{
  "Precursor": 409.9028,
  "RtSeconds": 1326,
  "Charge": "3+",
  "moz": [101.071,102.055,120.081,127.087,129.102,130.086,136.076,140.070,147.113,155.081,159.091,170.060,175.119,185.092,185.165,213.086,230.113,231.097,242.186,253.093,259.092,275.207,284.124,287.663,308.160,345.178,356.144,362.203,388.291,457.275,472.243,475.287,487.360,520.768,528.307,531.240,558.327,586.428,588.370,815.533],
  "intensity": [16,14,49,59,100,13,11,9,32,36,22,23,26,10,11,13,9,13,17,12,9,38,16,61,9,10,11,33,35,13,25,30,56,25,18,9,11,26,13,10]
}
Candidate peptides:
1. GPEETQVVIKK (0.99)
Elemental formula: C54H94N14O18 | Precursor error: -0.4 ppm | Bonds covered: 8 of 10 | Measured neutral mass: 1226.687 Da | Peptide ends: one end was not made by the enzyme | Residues the ladder does not order: G1-P2, T5-Q6
Marked peaks:
129.102 → y(1)-H2O+
127.087 → a(2)+
487.360 → y(4)+
275.207 → y(2)+
155.081 → b(2)+
388.291 → y(3)+
147.113 → y(1)+
586.428 → y(5)+
528.307 → y(9)-H2O++
284.124 → b(3)+
101.071 → immonium Q
102.055 → immonium E
130.086 → y(1)-NH3+
356.144 → int PEE
815.533 → y(7)+

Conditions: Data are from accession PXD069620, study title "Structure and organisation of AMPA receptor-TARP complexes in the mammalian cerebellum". Organism(s): Sus scrofa domesticus. Experimental condition: material: cerebellar synaptosome AMPA receptor complexes; treatment: GluA4 nanobody (Nb74) pull-down. The peptides come from proteins digested with trypsin. Spectra were recorded on Q Exactive Plus using HCD fragmentation.